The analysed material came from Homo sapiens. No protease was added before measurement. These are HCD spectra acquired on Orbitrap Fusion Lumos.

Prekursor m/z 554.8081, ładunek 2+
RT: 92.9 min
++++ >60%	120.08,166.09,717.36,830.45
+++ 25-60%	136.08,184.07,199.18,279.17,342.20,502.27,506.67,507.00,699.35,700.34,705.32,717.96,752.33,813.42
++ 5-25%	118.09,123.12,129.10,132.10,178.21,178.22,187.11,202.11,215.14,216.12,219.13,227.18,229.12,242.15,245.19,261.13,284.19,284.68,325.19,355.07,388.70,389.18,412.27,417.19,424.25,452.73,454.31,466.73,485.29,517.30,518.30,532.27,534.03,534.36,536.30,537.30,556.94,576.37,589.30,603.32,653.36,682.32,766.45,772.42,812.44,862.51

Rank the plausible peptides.
LQM(+15.99)LTNILF
How sure: confident, 99%
Runners-up: -

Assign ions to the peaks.
120.08 is immonium F, 166.09 is y1, 242.15 is b2, 279.17 is y2, 325.19 is b3-CH4SO, 389.18 is b3, 502.27 is b4, 603.32 is b5, 653.36 is b6-CH4SO, 699.35 is b6-H2O, 700.34 is b6-NH3, 717.36 is b6, 766.45 is b7-CH4SO, 812.44 is b7-H2O, 813.42 is b7-NH3, 830.45 is b7

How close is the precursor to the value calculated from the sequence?
m/z calculated: 554.8072. Resulting error: +1.6 ppm.

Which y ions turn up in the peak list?
y1 and y2.